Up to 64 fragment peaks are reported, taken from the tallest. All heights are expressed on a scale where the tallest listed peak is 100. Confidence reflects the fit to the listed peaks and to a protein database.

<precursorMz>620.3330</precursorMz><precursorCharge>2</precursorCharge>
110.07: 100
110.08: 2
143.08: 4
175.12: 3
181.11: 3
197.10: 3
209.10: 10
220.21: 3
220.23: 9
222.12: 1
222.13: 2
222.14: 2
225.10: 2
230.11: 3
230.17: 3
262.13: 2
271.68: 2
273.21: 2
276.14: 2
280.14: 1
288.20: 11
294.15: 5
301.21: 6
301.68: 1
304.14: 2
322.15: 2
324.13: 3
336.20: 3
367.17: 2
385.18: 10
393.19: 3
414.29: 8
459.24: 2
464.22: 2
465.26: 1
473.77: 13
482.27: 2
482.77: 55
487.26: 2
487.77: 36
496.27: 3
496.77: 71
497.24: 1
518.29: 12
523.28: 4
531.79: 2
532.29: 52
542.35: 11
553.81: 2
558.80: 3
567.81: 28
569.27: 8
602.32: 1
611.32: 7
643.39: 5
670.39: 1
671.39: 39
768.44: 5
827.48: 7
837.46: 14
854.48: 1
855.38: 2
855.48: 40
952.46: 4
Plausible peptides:
- (+229.16)-AIQEPSHAAS (0.99)
Chemical formula: C50[13C]4H87N14[15N]O18
Monoisotopic mass: 1238.6458 Da
Cleavages seen: 9 of 9
Peak annotations: y4 = 385.18; y6 = 569.27; b1 = 301.21; b2 = 414.29; b3 = 542.35; b4 = 671.39; b5 = 768.44; b6 = 855.48; b7++ = 496.77; b8++ = 532.29; b9++ = 567.81; y3-H2O = 230.11; y4-H2O = 367.17; b6-H2O = 837.46; b7-H2O++ = 487.77; b8-H2O++ = 523.28; b9-H2O++ = 558.80; a1 = 273.21; a4 = 643.39; a6 = 827.48; prec-H2O++ = 611.32; internal AA = 143.08; internal HA-CO = 181.11; internal SH-CO = 197.10; internal HA = 209.10; internal SH = 225.10; internal HAA = 280.14; internal PSH-H2O = 304.14; internal PSH = 322.15; internal PSHA = 393.19; internal PSHAA = 464.22; imm H = 110.07; intact tag = 230.17

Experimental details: Organism of origin: Oceanidesulfovibrio marinus. Recorded for this sample: run type: fraction series; strain: CS1; material: cells. The digesting enzyme was trypsin. Data were collected with HCD fragmentation on Q Exactive Plus.